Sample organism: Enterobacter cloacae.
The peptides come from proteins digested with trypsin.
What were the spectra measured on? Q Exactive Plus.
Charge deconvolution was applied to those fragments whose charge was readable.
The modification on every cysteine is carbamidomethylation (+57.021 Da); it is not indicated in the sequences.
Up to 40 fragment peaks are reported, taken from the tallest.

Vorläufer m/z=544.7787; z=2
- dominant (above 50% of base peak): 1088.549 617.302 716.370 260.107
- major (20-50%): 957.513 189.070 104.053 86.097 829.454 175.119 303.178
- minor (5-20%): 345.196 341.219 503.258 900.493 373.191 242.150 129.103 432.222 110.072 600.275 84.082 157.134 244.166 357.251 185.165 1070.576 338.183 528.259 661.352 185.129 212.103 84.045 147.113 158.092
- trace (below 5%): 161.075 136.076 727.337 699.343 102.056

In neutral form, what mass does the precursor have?
1087.543 Da = 2 × (m/z − 1.00728).

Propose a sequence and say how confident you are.
MGALVNAEQR 99%

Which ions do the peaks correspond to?
84.045 E-H2O immonium | 86.097 L/I immonium | 102.056 E immonium | 104.053 M immonium | 157.134 int(AL-CO) | 158.092 y1-NH3 | 161.075 a2 | 175.119 y1 | 185.129 int(AL) | 189.070 b2 | 242.150 int(GAL) | 260.107 b3 | 303.178 y2 | 341.219 int(GALV) | 345.196 a4 | 373.191 b4 | 432.222 y3 | 503.258 y4 | 600.275 y5-NH3 | 617.302 y5 | 699.343 y6-NH3 | 716.370 y6 | 829.454 y7 | 900.493 y8 | 957.513 y9 | 1088.549 parent

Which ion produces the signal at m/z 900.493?
The peak at m/z 900.493 is assigned to y8, which represents the last 8 residues (ALVNAEQR), charge 1+.

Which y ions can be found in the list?
y1, y2, y3, y4, y5, y6, y7, y8 and y9.

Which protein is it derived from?
Phenylacetic acid degradation bifunctional protein PaaZ (paaZ, A0A7H8UH34), residues 334 to 343; number of other genes with the same peptide: 4.